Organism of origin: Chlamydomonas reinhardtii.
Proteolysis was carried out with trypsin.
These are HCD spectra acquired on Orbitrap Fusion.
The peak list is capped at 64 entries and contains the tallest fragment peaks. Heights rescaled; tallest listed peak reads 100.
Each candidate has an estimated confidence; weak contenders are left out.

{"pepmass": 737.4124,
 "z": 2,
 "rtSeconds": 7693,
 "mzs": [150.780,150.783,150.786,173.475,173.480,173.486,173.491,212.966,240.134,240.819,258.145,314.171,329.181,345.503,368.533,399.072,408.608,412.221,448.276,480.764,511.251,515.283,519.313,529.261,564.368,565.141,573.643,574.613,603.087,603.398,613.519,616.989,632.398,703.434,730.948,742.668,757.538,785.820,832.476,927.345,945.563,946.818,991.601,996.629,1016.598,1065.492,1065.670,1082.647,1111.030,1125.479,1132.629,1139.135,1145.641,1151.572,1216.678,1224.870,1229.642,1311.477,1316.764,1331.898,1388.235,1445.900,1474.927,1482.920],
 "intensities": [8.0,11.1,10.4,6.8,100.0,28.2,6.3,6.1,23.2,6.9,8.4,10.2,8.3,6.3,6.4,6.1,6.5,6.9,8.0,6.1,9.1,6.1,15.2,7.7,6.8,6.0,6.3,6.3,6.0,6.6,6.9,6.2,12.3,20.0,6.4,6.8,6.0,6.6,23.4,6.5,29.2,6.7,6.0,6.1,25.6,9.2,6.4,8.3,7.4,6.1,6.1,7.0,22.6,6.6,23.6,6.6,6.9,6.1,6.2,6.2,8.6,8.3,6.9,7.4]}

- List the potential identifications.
  GSLAEALEALATSLK
Confidence: 0.99

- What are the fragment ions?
  * 945.563 = y9
* 1016.598 = y10
* 1216.678 = y12
* 832.476 = y8
* 240.134 = b3-H2O
* 1145.641 = y11
* 703.434 = y7
* 519.313 = y5
* 632.398 = y6
* 314.171 = int. LAE
* 511.251 = b6-H2O
* 258.145 = b3
* 329.181 = b4
* 448.276 = y4
* 529.261 = b6

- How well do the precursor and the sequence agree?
  The mass error is +1.1 ppm, as the calculated m/z is 737.4116.

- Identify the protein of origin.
  Armadillo repeat-containing protein 6 (CHLRE_07g343850v5, A0A2K3DKS4), residues 82 to 96.